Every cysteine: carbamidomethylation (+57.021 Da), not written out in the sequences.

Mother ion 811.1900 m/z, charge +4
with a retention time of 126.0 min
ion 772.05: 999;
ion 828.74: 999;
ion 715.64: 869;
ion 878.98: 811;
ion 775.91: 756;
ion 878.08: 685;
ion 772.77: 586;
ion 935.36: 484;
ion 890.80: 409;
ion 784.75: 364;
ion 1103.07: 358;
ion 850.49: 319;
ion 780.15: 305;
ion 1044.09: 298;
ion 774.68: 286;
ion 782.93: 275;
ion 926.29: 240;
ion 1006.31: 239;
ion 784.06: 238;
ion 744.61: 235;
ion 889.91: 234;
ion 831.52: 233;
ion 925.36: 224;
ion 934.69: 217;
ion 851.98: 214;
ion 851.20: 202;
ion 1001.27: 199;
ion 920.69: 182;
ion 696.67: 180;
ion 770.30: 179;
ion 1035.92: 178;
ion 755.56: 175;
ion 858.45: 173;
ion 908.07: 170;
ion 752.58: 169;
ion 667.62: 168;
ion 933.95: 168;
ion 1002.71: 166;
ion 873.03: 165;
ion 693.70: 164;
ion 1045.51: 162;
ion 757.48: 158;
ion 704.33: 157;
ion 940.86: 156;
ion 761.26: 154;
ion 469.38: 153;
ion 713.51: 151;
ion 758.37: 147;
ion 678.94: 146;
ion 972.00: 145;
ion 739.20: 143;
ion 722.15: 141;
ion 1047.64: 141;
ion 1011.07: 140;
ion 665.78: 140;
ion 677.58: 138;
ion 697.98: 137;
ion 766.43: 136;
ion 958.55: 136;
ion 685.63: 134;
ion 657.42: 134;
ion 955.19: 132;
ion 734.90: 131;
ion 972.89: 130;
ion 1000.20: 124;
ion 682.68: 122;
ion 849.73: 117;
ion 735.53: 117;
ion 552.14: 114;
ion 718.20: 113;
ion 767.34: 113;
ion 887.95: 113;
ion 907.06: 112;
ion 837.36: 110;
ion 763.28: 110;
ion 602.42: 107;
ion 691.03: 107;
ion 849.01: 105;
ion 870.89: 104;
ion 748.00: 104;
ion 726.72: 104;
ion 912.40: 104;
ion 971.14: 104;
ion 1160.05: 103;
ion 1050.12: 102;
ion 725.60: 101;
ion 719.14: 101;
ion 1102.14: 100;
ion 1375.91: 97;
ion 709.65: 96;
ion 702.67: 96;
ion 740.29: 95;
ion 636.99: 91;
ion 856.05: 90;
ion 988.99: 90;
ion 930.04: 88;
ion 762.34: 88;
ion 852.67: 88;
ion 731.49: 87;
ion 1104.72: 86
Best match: ILELPFASGDLSMLVLLPDEVSDLERIEK (0.90)
PTMs: none
Chemical formula: C146H241N33O47S
Intensity explained: 23%
Measured neutral mass: 3240.731 Da
Order not shown by the fragments: I1-L4, P5-F6, A7-M13, P18-K29
Fragment matches: b4 at 469.38 | b6 at 713.51 | y12++ at 715.64 | b14++ at 744.61 | y13++ or y20+++ at 772.05 | y14++ at 828.74 | b16++ at 850.49 | y15++ at 878.08 | b17++ at 907.06 | y16++ at 934.69

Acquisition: The sample is from Gallus gallus. The study asks how the proteome of the hen egg vitelline membrane changes during 28 days of egg storage at 4 °C and at 20 °C. Membranes from freshly laid eggs and from stored eggs were pooled (six pools of four eggs per condition) and analysed by label-free GeLC-MS/MS in technical triplicate. Sample details: strain: Lohmann Tradition laying hens; material: egg vitelline membrane; time: 28 days storage; treatment: storage at 20 °C. Cleaved with trypsin. The spectra were recorded on LTQ Orbitrap Velos. The fragment scans are low resolution (about ±0.5 m/z).